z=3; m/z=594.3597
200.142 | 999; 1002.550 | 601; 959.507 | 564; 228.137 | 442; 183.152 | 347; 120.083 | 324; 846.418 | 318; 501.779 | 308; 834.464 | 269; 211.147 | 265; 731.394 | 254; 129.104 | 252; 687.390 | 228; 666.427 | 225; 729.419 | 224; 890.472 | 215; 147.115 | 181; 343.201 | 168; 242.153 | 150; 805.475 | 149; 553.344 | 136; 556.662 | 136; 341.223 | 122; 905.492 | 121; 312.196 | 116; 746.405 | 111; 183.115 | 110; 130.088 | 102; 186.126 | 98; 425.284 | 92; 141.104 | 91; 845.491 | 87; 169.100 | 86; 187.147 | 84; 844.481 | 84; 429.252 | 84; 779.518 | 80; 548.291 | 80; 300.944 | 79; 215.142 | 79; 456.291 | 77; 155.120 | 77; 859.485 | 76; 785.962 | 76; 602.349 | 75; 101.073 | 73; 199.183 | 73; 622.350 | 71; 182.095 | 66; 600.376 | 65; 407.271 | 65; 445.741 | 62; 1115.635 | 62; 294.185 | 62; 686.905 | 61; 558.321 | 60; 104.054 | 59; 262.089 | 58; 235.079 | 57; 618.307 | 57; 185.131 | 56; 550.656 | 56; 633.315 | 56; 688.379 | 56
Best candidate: IPITIQLPAFSERPAK
Posterior probability: 99%
Chemical formula: C83H137N21O22; Share of listed intensity explained: 58%; Measured neutral mass: 1780.057 Da; Order not fixed by the main ion series: S11-A15
Fragment assignments:
147.12  y1
687.39  y6
834.46  y7
905.49  y8
1002.55  y9
501.78  y9^2
1115.64  y10
558.32  y10^2
622.35  y11^2
729.42  y13^2
785.96  y14^2
556.66  y15^3
211.15  b2
425.28  b4
666.43  b6
779.52  b7
129.10  y1-H2O
130.09  y1-NH3
200.14  y2-H2O
407.27  b4-H2O
183.15  a2
294.19  PIT-H2O internal
312.20  PIT internal
343.20  TIQ internal
429.25  LPAF internal
456.29  ITIQ internal
553.34  PITIQ internal
101.07  Imm-Q
120.08  Imm-F
Looks chimeric with: NIIDELQWR (2+, m/z 593.82): b2 228.14, b3 341.22, y4 602.35, y5 731.39, y6 846.42, y7 959.51

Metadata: The sample: material: bacterial cells; medium: meat simulation medium; time: exponential growth phase. Proteolysis was carried out with trypsin. Spectra from Q Exactive HF-X, fragmentation method HCD.